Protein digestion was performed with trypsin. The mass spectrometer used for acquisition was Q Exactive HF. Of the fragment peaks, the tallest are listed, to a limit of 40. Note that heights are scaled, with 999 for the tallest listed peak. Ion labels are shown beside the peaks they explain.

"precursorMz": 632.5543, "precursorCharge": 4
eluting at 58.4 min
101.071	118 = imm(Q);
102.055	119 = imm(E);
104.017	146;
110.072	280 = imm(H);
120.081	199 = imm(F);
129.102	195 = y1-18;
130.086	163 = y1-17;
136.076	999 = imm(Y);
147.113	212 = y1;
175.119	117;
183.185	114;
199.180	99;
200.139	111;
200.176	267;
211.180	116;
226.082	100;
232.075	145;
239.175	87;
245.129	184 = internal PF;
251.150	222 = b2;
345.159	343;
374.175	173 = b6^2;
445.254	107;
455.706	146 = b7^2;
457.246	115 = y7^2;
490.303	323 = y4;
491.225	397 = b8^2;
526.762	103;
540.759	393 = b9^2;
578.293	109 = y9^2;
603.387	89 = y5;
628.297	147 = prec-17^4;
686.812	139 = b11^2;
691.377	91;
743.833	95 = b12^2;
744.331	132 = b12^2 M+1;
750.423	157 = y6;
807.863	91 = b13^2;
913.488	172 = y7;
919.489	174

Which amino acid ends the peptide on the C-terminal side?
Lysine (K).

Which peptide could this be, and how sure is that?
HLETEHYAVYENQYM[+15.9949]LPFVK [99%]

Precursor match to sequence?
m/z (calc) = 632.5545; error = -0.3 ppm.

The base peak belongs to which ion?
Identity of m/z 136.076: imm(Y) - the immonium ion of tyrosine.

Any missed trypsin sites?
Missed sites: 0.

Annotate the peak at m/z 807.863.
m/z 807.863 is due to b13^2, that is, the first 13 residues (HLETEHYAVYENQ), charge 2+.